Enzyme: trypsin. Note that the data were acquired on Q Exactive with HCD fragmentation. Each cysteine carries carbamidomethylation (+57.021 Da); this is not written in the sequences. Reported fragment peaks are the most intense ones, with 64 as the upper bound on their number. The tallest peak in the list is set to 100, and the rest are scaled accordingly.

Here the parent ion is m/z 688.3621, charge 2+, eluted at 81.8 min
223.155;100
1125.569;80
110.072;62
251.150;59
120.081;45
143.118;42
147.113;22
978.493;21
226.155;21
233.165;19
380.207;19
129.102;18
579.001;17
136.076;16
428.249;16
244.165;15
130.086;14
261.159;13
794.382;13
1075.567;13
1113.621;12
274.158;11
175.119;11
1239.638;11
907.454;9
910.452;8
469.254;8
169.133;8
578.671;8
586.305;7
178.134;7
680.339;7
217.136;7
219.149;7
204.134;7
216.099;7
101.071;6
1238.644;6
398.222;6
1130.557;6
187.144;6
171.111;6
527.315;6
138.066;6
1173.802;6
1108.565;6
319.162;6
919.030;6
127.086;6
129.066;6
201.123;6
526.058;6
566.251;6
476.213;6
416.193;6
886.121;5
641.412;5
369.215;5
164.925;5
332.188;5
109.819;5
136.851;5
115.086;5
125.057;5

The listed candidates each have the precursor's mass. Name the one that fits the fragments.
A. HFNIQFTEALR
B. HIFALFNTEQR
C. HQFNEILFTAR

B. Ion matches (b and y): 2 for A, 9 for B and 3 for C.

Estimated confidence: very strong
Assignments: 223.155: a2, 1125.569: y9, 110.072: imm H, 251.150: b2, 120.081: imm F, 978.493: y8, 233.165: int IF-CO, 380.207: b3-H2O, 261.159: int IF, 794.382: y6, 175.119: y1, 907.454: y7, 469.254: b4, 216.099: int NT, 101.071: imm Q, 1238.644: y10, 398.222: b3